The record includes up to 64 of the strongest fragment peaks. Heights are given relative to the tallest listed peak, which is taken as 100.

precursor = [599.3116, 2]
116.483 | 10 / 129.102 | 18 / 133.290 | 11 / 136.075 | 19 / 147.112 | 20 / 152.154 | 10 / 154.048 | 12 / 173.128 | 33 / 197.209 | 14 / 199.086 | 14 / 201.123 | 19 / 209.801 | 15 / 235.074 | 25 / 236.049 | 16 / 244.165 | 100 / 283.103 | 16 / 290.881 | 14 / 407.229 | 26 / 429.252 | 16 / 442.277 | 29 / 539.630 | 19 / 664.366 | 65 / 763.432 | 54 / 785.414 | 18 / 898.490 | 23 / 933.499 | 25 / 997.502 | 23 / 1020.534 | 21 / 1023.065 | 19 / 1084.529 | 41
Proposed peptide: ISSM[Oxidation]VGSLYPK [0.99]
PTMs: oxidation on M4 | Monoisotopic mass: 1196.6111 Da | Share of listed intensity explained: 66% | Bonds covered: 7 of 10 | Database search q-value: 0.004 | Organism: Flavobacterium johnsoniae | Neutral mass: 1196.609 Da | Specificity: one end was not made by the enzyme | Order not fixed by the main ion series: S3-M4, G6-L8
Interpreted peaks: [(129.102, "y1-H2O"), (136.075, "imm. Y"), (147.112, "y1"), (173.128, "a2"), (201.123, "b2"), (235.074, "SM[Oxidation] internal"), (244.165, "y2"), (407.229, "y3"), (664.366, "y6"), (763.432, "y7"), (933.499, "y9-CH4SO"), (997.502, "y9"), (1020.534, "y10-CH4SO"), (1084.529, "y10")]

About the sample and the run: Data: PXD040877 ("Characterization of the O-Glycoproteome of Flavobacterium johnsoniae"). Species: Flavobacterium johnsoniae UW101. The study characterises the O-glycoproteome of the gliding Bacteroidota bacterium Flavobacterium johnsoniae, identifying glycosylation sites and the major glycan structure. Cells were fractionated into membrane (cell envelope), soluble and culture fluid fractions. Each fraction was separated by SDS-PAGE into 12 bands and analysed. Sample conditions: strain: UW101; extract: SDS-PAGE gel bands, trypsin digest. The proteins had been digested by trypsin. Mass spectrometer: Orbitrap Fusion Lumos.